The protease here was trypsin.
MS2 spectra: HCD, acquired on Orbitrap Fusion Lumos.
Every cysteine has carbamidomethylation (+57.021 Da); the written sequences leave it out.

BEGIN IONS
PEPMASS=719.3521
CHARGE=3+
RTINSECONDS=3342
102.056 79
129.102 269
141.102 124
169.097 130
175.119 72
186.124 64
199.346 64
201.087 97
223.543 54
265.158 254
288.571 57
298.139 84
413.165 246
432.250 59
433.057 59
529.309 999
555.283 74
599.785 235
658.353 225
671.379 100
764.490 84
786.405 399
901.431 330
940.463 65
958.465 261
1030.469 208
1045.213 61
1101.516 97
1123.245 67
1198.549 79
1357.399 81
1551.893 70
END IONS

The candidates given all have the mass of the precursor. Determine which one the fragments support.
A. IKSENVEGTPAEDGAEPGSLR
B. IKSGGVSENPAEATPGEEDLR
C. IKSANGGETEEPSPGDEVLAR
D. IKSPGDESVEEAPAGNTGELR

A = IKSENVEGTPAEDGAEPGSLR.

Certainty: secure
Assigned peaks:
529.309,y5
786.405,y8
901.431,y9
958.465,b9
265.158,y5 2+
413.165,internal-PAED
599.785,y12 2+
658.353,y6
1030.469,y10
169.097,internal-PA
141.102,internal-PA-CO
671.379,b6
1101.516,y11
201.087,internal-AE
298.139,internal-PAE
1198.549,y12
102.056,imm E
555.283,b5-NH3
175.119,y1
940.463,b9-H2O
432.250,y4